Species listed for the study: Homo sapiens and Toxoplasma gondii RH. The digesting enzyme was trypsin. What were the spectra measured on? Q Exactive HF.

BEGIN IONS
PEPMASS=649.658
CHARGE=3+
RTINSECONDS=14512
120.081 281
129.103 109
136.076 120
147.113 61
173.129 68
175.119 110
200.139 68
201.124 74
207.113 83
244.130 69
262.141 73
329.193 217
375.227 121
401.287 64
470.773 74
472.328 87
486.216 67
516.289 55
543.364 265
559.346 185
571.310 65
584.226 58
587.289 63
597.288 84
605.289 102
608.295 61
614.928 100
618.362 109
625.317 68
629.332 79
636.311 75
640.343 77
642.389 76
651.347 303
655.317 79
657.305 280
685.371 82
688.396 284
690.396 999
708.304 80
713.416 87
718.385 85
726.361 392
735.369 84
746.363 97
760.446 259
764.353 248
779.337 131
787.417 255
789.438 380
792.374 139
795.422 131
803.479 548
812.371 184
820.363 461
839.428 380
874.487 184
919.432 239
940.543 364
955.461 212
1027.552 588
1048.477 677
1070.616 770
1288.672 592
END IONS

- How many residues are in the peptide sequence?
  Residue count: 16.

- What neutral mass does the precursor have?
  1945.952 Da, which is the difference m/z − 1.00728 multiplied by 3.

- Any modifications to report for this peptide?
  No, there is none to report.

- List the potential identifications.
  FSNYFFNSHIFTIPGR
Estimated probability: 0.99

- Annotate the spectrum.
    175.119 y1
  329.193 y3
  690.396 y6
  803.479 y7
  940.543 y8
  470.773 y8^2
  1027.552 y9
  571.310 y10^2
  1288.672 y11
  718.385 y12^2
  207.113 a2
  120.081 immonium F
  136.076 immonium Y

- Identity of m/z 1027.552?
  The ion y9 accounts for m/z 1027.552: the last 9 residues (SHIFTIPGR), charge 1+.

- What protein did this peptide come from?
  RNA helicase (BN1205_096380, B9PK74, Toxoplasma gondii), residues 712 to 727.

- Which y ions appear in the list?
  y1, y3, y6, y7, y8, y9, y10, y11 and y12.